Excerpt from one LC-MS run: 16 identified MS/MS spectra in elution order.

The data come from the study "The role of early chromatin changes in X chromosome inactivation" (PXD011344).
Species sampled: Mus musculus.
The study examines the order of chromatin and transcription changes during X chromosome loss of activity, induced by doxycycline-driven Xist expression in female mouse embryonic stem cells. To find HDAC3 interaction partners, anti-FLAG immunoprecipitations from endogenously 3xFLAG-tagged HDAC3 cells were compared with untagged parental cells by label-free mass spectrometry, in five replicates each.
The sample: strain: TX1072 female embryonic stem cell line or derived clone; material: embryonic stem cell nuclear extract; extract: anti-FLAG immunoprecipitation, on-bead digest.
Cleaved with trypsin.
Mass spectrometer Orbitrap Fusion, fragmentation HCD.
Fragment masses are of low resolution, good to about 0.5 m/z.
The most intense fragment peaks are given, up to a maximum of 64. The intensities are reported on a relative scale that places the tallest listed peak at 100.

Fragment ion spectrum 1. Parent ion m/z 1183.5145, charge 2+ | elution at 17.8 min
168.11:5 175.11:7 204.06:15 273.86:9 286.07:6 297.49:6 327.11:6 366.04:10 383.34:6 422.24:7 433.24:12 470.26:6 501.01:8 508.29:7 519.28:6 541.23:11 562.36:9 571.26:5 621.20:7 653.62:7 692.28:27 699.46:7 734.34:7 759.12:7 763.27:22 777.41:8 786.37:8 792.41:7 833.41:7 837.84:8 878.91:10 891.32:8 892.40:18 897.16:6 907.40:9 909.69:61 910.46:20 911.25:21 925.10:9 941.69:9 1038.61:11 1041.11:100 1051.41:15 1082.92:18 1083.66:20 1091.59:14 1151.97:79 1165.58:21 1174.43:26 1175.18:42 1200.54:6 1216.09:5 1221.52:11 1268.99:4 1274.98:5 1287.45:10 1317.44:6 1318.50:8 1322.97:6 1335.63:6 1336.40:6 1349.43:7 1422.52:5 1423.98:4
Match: SPTPSAASSSASNSELEAGSDEER (very strong, 99%)
Intensity explained: 34%
Annotated peaks:
y21++	1041.11
y6	692.28
prec-H2O++	1174.43
y7	763.27
y8	892.40
y22++	1091.59
y3	433.24
b6	541.23
y11	1221.52
b9	786.37
y12-NH3	1318.50
b8	699.46
y1	175.11
b5	470.26
b4	383.34
y12	1335.63
b2-NH3	168.11
y13	1422.52

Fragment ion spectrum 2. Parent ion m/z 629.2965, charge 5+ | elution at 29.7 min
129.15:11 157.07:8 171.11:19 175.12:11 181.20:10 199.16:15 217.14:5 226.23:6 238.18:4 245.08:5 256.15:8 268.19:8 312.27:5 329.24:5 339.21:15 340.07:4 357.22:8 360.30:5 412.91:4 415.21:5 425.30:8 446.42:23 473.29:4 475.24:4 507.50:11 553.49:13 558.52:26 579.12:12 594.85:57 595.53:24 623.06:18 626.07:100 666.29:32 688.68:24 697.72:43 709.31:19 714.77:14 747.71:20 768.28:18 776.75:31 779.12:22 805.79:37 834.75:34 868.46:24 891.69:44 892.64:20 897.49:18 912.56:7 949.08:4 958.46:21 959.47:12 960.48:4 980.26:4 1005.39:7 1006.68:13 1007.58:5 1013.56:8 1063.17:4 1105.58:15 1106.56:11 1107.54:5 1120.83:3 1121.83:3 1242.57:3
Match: TGPTPSTSSSDLDDPKAGSVHFSESTEHLR (very strong, 98%)
Intensity explained: 58%
Annotated peaks:
prec-H2O^5	626.07
y16+++	594.85
y16++	891.69
y22+++	805.79
y23+++	834.75
y21+++	776.75
y24+++	868.46
y14++	779.12
y8	958.46
y20+++	747.71
y19+++	709.31
y9	1105.58
b4-H2O	339.21
y12++	714.77
y9++	553.49
y18++	1006.68
y8 M+1	959.47
y1	175.12
y9 M+1	1106.56
b4	357.22
y3	425.30
b3	256.15
y1-H2O	157.07
a4	329.24
b3-H2O	238.18
y19++	1063.17
y17++	949.08
y10	1242.57
y20++	1120.83

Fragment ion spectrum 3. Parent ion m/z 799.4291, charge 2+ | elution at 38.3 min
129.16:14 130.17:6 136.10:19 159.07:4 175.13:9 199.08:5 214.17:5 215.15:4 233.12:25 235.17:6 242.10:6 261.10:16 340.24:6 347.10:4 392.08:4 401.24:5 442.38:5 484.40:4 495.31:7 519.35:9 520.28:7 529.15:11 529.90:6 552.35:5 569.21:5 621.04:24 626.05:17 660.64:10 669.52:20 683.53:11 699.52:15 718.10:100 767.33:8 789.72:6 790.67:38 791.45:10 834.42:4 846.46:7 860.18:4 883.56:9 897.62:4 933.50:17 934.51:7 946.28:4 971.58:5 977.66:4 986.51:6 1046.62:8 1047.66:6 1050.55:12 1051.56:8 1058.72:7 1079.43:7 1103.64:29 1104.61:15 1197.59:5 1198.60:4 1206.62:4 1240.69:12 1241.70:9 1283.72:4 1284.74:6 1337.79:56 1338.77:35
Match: YPPHGISYPVQIAR (very strong, 99%)
Intensity explained: 60%
Annotated peaks:
y13++	718.10
y12	1337.79
prec-H2O++	790.67
y12 M+1	1338.77
y10	1103.64
a2	233.12
y11++	621.04
y12++	669.52
y8	933.50
b2	261.10
y10 M+1	1104.61
y11	1240.69
y6	683.53
y11 M+1	1241.70
y1	175.13
y9	1046.62
y8 M+1	934.51
y7	846.46
b4	495.31
y9 M+1	1047.66
b3-H2O	340.24

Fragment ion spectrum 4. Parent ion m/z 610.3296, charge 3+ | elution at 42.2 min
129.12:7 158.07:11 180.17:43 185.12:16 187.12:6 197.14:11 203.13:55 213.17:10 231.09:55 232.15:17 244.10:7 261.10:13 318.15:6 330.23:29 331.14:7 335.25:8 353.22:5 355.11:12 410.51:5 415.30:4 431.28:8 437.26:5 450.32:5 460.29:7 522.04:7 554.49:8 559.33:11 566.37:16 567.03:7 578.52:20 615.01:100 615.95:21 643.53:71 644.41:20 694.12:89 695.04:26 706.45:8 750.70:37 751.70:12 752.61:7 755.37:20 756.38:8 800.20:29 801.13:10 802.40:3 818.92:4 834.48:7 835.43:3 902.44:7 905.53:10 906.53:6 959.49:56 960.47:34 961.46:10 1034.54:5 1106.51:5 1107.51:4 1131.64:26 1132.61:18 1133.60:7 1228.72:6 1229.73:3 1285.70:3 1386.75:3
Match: MVVITGPPEAQFKAQGR (very strong, 99%)
Intensity explained: 57%
Annotated peaks:
y11++	615.01
y13++	694.12
y12++	643.53
a2	203.13
b2	231.09
y14++	750.70
b3	330.23
y15++	800.20
y10	1131.64
y10 M+1	1132.61
y2	232.15
y10++	566.37
y5	559.33
y1-NH3	158.07
y8	905.53
y4	431.28
y6	706.45
y7	834.48
y11	1228.72
y9	1034.54
a4	415.30
b16-H2O++	818.92
y7 M+1	835.43
y11 M+1	1229.73
y12	1285.70
y13	1386.75

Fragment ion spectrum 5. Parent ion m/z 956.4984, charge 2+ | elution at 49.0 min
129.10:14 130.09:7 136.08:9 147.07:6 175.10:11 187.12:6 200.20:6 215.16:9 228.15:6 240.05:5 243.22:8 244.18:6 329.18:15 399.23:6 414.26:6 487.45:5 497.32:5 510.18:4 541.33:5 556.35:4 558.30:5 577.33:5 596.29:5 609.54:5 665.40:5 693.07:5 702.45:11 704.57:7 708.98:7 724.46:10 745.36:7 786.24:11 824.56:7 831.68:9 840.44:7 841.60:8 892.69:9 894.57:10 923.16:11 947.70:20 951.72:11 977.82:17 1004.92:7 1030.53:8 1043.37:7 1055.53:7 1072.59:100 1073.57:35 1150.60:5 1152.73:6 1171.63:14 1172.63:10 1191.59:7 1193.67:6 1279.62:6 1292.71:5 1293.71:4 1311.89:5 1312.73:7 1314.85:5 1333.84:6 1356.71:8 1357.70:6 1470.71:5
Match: TLNINGQVPTGDGSVNGIR (very strong, 99%)
Intensity explained: 51%
Annotated peaks:
y11	1072.59
y11 M+1	1073.57
prec-H2O++	947.70
b3	329.18
y12	1171.63
y1	175.10
y7	702.45
y12 M+1	1172.63
b7-NH3	724.46
b2	215.16
y14	1356.71
b8	840.44
y11-NH3	1055.53
a2	187.12
b12-NH3	1193.67
a4	414.26
y14 M+1	1357.70
y5-NH3	541.33
y15	1470.71
y12-H2O++	577.33
b6-NH3	596.29
y5	558.30
b5	556.35

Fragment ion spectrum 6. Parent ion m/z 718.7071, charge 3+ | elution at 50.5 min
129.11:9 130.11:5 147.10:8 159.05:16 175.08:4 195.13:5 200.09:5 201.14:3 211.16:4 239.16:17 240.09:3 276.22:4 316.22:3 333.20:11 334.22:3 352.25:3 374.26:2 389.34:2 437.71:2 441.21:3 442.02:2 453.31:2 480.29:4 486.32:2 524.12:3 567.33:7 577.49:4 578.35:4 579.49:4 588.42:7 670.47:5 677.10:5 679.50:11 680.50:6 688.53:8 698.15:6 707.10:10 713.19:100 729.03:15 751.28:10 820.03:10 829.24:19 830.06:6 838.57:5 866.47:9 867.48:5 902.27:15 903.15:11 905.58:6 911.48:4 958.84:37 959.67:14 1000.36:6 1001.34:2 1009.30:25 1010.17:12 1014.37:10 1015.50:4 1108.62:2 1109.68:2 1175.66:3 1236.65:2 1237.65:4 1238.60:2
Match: HTLGGHRDATEISVLSFWK (very strong, 99%)
Intensity explained: 42%
Annotated peaks:
y17++	958.84
y18++	1009.30
b16-H2O++ or b16-NH3++	829.24
b2	239.16
imm(W)	159.05
b14-H2O++	729.03
b13-H2O++	679.50
y2	333.20
y7	866.47
y1-H2O	129.11
b13++	688.53
y1	147.10
b11++	588.42
y4	567.33
y7 M+1	867.48
b17++	911.48
y3	480.29
a2	211.16
y2-NH3	316.22
b3	352.25
b11	1175.66
b8++	437.71
y9	1108.62

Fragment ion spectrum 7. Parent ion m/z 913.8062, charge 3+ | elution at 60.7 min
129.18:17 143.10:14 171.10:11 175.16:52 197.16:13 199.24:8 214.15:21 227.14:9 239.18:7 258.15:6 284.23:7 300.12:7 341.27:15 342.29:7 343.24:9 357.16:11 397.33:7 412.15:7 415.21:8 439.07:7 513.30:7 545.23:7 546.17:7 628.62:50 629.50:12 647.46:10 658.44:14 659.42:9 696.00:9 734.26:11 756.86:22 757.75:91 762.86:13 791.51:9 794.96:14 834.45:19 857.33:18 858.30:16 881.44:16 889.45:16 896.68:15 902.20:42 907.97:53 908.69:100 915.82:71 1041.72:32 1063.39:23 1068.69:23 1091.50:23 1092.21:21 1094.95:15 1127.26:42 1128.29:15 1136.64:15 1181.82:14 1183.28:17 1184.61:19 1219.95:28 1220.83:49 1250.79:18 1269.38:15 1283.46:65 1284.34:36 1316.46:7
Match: GLLGEAGGSEAREGAEQLRAELLQER (strong, 90%)
Intensity explained: 26%
Annotated peaks:
b25++	1283.46
prec-H2O+++	907.97
y1	175.16
y10++	628.62
y9	1127.26
b21++	1041.72
y13++	756.86
y9 M+1	1128.29
b2 or b4++	171.10
y4	545.23
b3	284.23

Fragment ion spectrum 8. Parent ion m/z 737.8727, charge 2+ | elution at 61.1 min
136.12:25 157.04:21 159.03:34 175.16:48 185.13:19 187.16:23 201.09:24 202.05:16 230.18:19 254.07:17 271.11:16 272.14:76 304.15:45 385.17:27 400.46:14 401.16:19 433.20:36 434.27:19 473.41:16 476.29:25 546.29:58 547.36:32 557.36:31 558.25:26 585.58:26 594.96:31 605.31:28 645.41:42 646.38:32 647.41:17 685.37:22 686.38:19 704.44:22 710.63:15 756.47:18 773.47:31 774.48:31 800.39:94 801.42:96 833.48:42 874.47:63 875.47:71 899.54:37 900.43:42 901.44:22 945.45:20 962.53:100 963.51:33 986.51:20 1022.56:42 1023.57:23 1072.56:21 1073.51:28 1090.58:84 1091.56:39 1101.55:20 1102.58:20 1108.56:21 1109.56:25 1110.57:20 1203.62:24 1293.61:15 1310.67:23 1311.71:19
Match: EAALQEEVESLTR (very strong, 99%)
Intensity explained: 32%
Annotated peaks:
y8	962.53
y9	1090.58
b3	272.14
y1	175.16
y7	833.48
y9 M+1	1091.56
y8 M+1	963.51
y5	605.31
y9-NH3	1073.51
b4	385.17
y4	476.29
y10	1203.62
b2	201.09
y6	704.44
y9-H2O	1072.56
y8-NH3	945.45
b3-H2O	254.07

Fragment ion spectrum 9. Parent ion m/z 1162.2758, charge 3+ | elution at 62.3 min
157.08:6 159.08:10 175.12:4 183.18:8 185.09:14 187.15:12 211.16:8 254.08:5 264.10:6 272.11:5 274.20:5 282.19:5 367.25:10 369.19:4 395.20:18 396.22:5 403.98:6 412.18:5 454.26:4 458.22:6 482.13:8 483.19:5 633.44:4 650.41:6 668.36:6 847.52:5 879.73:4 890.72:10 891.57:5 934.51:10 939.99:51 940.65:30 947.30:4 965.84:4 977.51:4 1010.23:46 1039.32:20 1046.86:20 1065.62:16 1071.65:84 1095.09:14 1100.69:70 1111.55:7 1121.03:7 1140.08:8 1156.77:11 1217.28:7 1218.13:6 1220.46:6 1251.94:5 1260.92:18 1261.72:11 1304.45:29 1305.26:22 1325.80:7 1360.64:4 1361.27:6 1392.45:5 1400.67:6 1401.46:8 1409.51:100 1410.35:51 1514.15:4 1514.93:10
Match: SVSPSPLPLSSNNIAQISNGQQLMSQPQLHRR (strong, 90%)
Intensity explained: 61%
Annotated peaks:
y25++	1409.51
y29+++	1071.65
y30+++	1100.69
y25+++	939.99
y27+++	1010.23
y23++	1304.45
y28+++	1039.32
y18++ or b21++	1046.86
y22++	1260.92
y29-H2O+++ or y29-NH3+++	1065.62
b2	187.15
y15++	890.72
a2	159.08
y7	934.51
y21++	1217.28
y1-H2O	157.08
b7	668.36
y6++	403.98
b7-H2O	650.41
b5	458.22
b3	274.20
y10++	633.44
y27++	1514.15
y24++	1360.64
y1	175.12

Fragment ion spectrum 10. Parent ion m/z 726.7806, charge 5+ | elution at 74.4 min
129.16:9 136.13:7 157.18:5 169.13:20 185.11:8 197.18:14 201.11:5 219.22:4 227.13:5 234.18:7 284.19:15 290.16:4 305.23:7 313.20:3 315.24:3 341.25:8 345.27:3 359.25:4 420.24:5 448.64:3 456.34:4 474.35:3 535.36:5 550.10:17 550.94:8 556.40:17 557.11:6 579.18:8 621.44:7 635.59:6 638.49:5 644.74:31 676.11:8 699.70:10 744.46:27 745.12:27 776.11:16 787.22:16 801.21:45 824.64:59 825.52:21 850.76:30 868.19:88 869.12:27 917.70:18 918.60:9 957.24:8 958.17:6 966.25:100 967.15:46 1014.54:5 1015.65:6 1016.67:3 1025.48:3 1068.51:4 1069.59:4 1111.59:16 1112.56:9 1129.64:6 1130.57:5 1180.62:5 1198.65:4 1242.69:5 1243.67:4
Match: IGTSPLKEDKEAFAIVPVSPAEVRDLDFANDASK (strong, 90%)
Intensity explained: 56%
Annotated peaks:
y18++	966.25
y16++	868.19
y15++	824.64
b15++	801.21
y18+++	644.74
b16++	850.76
b14++	744.46
y17++	917.70
y14++	776.11
y1-H2O	129.16
y12++	676.11
y18-H2O++	957.24
b4-H2O	341.25
y3	305.23
y2	234.18
b12++	635.59
b10++	535.36
y4	420.24
b11-H2O	1180.62
b10	1069.59
b11	1198.65
b4	359.25
b5	456.34

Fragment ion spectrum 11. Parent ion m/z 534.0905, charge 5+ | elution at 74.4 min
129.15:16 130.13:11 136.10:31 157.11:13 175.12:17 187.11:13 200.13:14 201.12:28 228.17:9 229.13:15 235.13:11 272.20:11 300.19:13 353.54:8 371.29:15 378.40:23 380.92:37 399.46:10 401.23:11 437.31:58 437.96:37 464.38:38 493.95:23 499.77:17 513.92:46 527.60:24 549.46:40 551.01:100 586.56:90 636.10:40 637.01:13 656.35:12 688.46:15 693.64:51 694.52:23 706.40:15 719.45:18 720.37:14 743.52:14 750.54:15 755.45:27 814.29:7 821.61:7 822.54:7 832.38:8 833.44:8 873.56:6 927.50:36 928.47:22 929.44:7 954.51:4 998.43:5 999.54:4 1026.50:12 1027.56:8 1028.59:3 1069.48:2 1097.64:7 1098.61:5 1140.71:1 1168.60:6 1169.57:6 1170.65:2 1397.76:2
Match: LQREEAAEVAALDVANIISSTGRPR (very strong, 99%)
Intensity explained: 60%
Annotated peaks:
y10++	551.01
y5	586.56
y8++	437.31
y13++	693.64
b9++	513.92
y12++	636.10
b10++	549.46
b8++	464.38
y7++	380.92
b8	927.50
b4	527.60
y9++	493.95
b8 M+1	928.47
y1	175.12
y7-NH3	743.52
b3++	200.13
b5	656.35
b9	1026.50
y2	272.20
b9 M+1	1027.56
b10	1097.64
y8	873.56
b11	1168.60
b10 M+1	1098.61
b18++	954.51

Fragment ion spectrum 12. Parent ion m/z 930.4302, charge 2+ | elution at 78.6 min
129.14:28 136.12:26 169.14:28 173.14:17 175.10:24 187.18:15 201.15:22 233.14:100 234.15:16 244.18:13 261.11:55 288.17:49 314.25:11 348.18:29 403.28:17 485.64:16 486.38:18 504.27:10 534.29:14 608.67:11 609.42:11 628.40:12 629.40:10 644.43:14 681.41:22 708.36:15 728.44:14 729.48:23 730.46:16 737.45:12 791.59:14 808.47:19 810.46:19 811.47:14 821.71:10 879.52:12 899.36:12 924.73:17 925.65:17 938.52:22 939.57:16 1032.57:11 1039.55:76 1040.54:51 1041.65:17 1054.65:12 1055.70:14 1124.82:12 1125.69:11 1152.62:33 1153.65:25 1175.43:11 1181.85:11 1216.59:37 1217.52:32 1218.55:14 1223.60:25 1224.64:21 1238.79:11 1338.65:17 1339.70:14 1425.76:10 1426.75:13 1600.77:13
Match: M(ox)ISSSDAITQEFMDLR (very strong, 99%)
Intensity explained: 52%
Annotated peaks:
a2	233.14
y8	1039.55
b2	261.11
y8 M+1	1040.54
y2	288.17
y9	1152.62
b3	348.18
y9 M+1	1153.65
y10	1223.60
y1	175.10
y7	938.52
y5	681.41
y10 M+1	1224.64
y6	810.46
y3	403.28
y11	1338.65
y7 M+1	939.57
b7	708.36
y11 M+1	1339.70
y14-H2O++	791.59
y4	534.29
b10-H2O	1032.57
y12	1425.76
b5-H2O	504.27

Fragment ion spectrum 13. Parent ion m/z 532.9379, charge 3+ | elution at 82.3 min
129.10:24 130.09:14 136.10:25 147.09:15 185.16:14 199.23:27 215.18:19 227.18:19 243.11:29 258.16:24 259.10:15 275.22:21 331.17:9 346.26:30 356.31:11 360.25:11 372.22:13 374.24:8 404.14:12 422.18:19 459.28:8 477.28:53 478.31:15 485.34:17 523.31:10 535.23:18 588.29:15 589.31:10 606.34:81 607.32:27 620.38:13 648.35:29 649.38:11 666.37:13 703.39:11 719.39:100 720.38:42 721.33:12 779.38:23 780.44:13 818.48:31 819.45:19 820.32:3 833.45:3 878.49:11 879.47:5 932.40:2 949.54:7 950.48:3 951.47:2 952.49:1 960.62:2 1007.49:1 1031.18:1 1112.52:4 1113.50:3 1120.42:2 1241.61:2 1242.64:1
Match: LLEEYMVLEMAQK (very strong, 99%)
Intensity explained: 75%
Annotated peaks:
y6	719.39
y5	606.34
y4	477.28
y6 M+1	720.38
y7	818.48
y3	346.26
b5	648.35
y5 M+1	607.32
a2	199.23
imm(Y)	136.10
y2-NH3	258.16
y1-H2O	129.10
b6	779.38
y2	275.22
y7 M+1	819.45
b2	227.18
b4	485.34
y5-H2O	588.29
y1	147.09
y4 M+1	478.31
a5	620.38
b6 M+1	780.44
b5 M+1	649.38
y6++	360.25
b7	878.49
b3	356.31
y4-H2O	459.28
y8	949.54
b7 M+1	879.47
y9	1112.52
y8 M+1	950.48
y9 M+1	1113.50
y10	1241.61
y10 M+1	1242.64

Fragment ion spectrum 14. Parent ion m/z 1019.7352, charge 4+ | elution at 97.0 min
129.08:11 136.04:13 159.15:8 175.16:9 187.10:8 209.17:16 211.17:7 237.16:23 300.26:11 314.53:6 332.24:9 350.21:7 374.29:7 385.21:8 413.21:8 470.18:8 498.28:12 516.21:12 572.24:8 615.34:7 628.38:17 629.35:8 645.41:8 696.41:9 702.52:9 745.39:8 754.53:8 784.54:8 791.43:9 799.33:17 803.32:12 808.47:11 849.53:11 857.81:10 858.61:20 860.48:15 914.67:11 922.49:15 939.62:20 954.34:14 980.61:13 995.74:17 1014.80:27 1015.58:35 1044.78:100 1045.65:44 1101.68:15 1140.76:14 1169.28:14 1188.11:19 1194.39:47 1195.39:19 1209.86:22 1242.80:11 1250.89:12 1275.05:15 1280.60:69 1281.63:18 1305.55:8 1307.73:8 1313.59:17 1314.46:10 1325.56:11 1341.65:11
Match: ADLSEPSVEFGTNDNLGEIPLYPAHEAYWGTSPEELK (strong, 90%)
Intensity explained: 44%
Annotated peaks:
y18++	1044.78
y11	1280.60
y21++	1194.39
prec-H2O++++	1015.58
y16++	939.62
y11 M+1	1281.63
b8	799.33
y8	860.48
imm(Y)	136.04
b5	516.21
y7	803.32
y22++	1250.89
b5-H2O	498.28
y1-H2O	129.08
b3	300.26
y6	702.52
y23++	1307.73
imm(W)	159.15
b2	187.10
y5	615.34

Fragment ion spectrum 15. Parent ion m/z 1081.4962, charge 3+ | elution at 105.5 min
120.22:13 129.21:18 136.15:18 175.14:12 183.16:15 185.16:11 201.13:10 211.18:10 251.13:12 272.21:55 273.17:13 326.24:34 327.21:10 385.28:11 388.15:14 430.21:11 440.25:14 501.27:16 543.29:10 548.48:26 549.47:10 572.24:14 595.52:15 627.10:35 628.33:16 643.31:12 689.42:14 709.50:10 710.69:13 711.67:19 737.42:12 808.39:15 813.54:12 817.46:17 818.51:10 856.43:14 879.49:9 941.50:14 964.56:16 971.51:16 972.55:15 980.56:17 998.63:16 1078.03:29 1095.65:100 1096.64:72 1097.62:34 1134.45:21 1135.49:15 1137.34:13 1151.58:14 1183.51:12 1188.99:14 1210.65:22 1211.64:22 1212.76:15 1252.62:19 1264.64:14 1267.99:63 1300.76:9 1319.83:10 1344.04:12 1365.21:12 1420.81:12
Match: HLWNGTFDYENCDINPLDPGECNPLIPR (very strong, 99%)
Intensity explained: 48%
Annotated peaks:
y10	1095.65
y10 M+1	1096.64
y22++ or b22++	1267.99
y2	272.21
y10++	548.48
y11	1210.65
b9	1134.45
imm(Y)	136.15
y9-H2O	980.56
b8	971.51
y9	998.63
b9 M+1	1135.49
y5	595.52
y8	941.50
b11++	689.42
b20++	1151.58
b7	856.43
imm(F)	120.22
b2	251.13
y13	1420.81
y1	175.14
y3	385.28
y6	709.50

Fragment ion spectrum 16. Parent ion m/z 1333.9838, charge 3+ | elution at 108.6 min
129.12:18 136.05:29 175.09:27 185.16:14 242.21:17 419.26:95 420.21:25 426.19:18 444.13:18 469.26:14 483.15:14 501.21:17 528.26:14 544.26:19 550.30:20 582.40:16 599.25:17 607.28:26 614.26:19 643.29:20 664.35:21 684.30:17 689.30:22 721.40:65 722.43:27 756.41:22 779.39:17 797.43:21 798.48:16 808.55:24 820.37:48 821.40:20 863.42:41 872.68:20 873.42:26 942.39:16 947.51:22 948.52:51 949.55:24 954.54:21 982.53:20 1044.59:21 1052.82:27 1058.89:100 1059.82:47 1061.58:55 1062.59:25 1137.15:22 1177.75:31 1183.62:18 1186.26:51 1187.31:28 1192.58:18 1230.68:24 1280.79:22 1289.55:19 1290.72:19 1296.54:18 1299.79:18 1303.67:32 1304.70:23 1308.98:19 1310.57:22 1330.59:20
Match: LAGGNDVGIFVSGVQAGSPADGQGIQEGDEILQVNGMPFR (strong, 90%)
Intensity explained: 43%
Annotated peaks:
y3	419.26
y6	721.40
y9	1061.58
y22++	1186.26
y8	948.52
y7	820.37
y11	1303.67
y1	175.09
y6 M+1	722.43
y5	607.28
y3 M+1	420.21
y9 M+1	1062.59
y8 M+1	949.55
y11 M+1	1304.70
b9	797.43
y19++ or y9-NH3	1044.59
y7 M+1	821.40
y4	550.30
b9-H2O	779.39
b3	242.21
b8	684.30
b6	528.26
b2	185.16